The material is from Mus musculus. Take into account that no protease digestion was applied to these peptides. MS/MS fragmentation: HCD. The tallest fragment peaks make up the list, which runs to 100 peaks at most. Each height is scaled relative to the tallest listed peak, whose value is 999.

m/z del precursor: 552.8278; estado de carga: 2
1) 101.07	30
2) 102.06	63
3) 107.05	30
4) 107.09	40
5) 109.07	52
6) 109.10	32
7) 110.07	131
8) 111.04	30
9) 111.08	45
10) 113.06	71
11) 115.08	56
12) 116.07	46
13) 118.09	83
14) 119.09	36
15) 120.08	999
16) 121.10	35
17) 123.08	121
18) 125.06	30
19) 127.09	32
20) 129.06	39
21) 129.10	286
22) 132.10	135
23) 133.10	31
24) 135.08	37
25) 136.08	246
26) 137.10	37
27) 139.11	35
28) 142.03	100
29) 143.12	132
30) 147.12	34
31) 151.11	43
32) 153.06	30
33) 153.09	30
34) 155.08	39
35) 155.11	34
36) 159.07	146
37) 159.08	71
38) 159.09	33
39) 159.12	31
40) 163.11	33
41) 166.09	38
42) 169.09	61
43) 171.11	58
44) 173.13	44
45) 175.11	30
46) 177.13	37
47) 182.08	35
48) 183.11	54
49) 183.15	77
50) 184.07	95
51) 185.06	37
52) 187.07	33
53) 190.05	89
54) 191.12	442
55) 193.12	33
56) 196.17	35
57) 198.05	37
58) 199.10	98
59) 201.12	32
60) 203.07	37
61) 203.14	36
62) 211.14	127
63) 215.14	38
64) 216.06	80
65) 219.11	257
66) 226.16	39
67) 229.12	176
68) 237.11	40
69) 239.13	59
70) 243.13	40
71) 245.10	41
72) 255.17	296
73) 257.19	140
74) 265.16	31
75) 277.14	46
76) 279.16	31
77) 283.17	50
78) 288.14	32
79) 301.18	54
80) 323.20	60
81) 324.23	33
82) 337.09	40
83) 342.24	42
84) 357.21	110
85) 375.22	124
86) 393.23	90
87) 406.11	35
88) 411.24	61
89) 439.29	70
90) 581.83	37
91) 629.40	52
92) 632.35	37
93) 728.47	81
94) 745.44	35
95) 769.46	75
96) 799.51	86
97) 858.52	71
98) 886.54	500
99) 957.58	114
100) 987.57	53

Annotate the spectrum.
- y1 +V, 118.09
- y5, 629.40
- y6 +V, 728.47
- y7 +A, 799.51
- y8 +S, 886.54
- y9 +A, 957.58
- b2 +FA, 219.11
- b6, 632.35
- b7 +I, 745.44
- b8 +L, 858.52
- b9 +E, 987.57
- y2-H2O, 229.12
- b3-H2O, 288.14
- a2, 191.12
- imm E, 102.06
- imm F, 120.08

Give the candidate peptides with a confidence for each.
FASAVRILEV (0.99)

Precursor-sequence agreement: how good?
Expected m/z 552.8242; deviation +6.5 ppm.